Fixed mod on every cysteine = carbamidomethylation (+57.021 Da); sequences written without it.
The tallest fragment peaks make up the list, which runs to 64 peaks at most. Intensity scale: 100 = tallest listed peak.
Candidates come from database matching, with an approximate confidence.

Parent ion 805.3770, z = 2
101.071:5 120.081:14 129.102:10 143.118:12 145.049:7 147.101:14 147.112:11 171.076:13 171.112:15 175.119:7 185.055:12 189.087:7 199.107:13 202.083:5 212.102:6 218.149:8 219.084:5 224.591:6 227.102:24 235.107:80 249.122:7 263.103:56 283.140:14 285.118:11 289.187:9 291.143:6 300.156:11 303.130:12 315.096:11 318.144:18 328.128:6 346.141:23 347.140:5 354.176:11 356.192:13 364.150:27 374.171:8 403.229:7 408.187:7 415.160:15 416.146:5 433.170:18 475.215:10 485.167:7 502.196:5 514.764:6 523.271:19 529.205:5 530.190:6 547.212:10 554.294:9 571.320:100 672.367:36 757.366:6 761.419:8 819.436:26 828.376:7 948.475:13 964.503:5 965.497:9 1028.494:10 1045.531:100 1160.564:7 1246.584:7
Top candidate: DFTSNPEFTPANAAK, probability 0.99
Modified residues: none
Formula: C71H104N18O25
Calculated mass: 1608.7420 Da
Mass error: -1.6 ppm
Matched intensity: 74%
Bonds covered: 11 of 14
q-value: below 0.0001
From protein: AAA+ ATPase domain-containing protein (CHLRE_02g107050v5, A0A2K3E2P7)
Residues: 2900-2914
Precursor neutral mass: 1608.739 Da
Order not fixed by the main ion series: D1-F2, S4-N5, P10-A11
Fragment annotation: {"imm(F)": 120.08, "y1-H2O": 129.10, "y1": 147.11, "internal TS-H2O": 171.08, "internal TP-CO": 171.11, "internal TS": 189.09, "internal TP": 199.11, "internal SN": 202.08, "internal NP": 212.10, "y2": 218.15, "internal PE": 227.10, "a2": 235.11, "internal FT": 249.12, "b2": 263.10, "internal PAN": 283.14, "internal TSN-H2O": 285.12, "y3": 289.19, "internal TSN": 303.13, "b3-H2O": 346.14, "internal PANA": 354.18, "b3": 364.15, "internal PEF": 374.17, "y4": 403.23, "b4-H2O": 433.17, "internal PEFT": 475.22, "y10^2": 523.27, "b5-H2O": 547.21, "y6-NH3": 554.29, "y6": 571.32, "y7": 672.37, "y8": 819.44, "y9": 948.48, "y10": 1045.53}

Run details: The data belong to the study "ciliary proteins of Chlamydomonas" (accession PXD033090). The sample comes from Chlamydomonas reinhardtii. Experimental condition: strain: 21gr (CC-1690, mt+); genotype: wild type; material: cilia. The digestion used trypsin. Fragmentation was carried out by HCD, with Q Exactive HF as the instrument.